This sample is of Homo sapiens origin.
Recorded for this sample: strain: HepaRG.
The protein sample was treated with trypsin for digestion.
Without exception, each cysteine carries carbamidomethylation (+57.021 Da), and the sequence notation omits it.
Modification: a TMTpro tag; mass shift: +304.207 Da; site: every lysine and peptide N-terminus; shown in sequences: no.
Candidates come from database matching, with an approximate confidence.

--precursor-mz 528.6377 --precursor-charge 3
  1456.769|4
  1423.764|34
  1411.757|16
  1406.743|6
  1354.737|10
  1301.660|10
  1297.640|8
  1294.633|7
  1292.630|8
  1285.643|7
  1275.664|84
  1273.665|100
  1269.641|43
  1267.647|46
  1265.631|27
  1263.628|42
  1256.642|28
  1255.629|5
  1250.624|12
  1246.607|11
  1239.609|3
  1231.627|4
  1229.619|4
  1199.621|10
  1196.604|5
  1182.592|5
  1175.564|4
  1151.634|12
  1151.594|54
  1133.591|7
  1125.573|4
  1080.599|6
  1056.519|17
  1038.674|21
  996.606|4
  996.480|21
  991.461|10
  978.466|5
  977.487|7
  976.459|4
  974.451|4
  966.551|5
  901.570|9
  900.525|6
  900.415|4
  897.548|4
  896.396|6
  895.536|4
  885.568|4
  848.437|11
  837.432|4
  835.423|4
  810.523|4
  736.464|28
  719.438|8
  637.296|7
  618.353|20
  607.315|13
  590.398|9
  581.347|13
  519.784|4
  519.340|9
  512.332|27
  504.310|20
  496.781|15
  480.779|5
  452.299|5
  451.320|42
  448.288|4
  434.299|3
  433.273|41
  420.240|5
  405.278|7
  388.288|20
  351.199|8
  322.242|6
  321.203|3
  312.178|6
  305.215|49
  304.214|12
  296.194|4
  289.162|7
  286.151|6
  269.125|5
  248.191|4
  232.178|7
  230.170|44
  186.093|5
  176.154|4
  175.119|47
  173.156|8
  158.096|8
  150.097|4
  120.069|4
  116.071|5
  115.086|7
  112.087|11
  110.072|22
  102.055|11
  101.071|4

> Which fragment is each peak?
{"imm(Q)": 101.071, "imm(E)": 102.055, "imm(R-NH3)": 112.087, "y2(2+)": 304.214, "whole tag": 305.215, "a1": 405.278, "b1": 433.273, "y1": 451.320, "b2": 504.310, "y2-NH3": 590.398, "b3": 618.353, "y3-NH3": 719.438, "y3": 736.464, "b5": 848.437, "y5": 966.551, "b6": 977.487, "y6": 1080.599, "b7": 1133.591, "y7": 1151.634}

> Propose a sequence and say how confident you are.
QANTEERK (confident, 99%)

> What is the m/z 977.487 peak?
The peak at m/z 977.487 is the ion b6, which here means the first 6 residues (QANTEE), charge 1+.

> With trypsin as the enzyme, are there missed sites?
Yes; the enzyme missed 1, after R7.

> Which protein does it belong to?
Gelsolin (GSN, P06396), residues 349 to 356 (shared; other genes: 1).